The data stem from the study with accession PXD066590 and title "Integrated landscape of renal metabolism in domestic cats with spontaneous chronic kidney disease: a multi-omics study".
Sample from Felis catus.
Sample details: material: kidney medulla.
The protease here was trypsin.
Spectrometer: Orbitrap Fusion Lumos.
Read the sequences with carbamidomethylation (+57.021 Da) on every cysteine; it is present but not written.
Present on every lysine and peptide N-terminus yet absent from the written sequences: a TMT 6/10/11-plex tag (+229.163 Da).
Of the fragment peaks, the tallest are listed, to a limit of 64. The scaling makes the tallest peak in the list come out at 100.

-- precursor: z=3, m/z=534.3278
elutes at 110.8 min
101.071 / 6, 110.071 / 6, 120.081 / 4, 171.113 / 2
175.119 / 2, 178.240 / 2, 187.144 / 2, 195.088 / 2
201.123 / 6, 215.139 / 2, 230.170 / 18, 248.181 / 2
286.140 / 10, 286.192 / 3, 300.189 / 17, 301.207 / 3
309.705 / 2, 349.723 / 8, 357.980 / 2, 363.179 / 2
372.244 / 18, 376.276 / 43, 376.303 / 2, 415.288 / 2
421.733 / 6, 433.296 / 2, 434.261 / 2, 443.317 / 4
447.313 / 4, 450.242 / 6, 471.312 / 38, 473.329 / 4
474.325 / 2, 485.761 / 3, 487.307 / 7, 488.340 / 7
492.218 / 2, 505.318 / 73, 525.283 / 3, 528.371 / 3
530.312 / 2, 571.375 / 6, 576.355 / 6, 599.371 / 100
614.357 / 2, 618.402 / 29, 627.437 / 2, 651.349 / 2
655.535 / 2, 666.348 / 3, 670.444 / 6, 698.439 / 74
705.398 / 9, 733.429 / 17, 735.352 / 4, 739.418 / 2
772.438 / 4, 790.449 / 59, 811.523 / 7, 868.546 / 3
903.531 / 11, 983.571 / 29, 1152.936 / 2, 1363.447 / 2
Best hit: AAVQVLGDIEK
Estimated confidence: secure, 99%
Elemental formula: C66[13C]8H127N15[15N]2O21; Backbone bonds with an ion: 10 of 10; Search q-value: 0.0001; Source protein: Methylmalonyl-CoA mutase, mitochondrial (MMUT, A0ABI7YG47); Residues: 731-741; Organism: Felis catus; Neutral mass: 1599.962 Da
Marked peaks:
y1 376.276
y2 505.318
y3 618.402
y3(2+) 309.705
y4 733.429
y5 790.449
y6 903.531
y10(3+) 434.261
b1 301.207
b2 372.244
b3 471.312
b4 599.371
b5 698.439
b6 811.523
b7 868.546
b8 983.571
y2-H2O 487.307
y5-H2O 772.438
a3 443.317
a4 571.375
a5 670.444
int AV 171.113
int LGD 286.140
imm Q 101.071
tag ion 230.170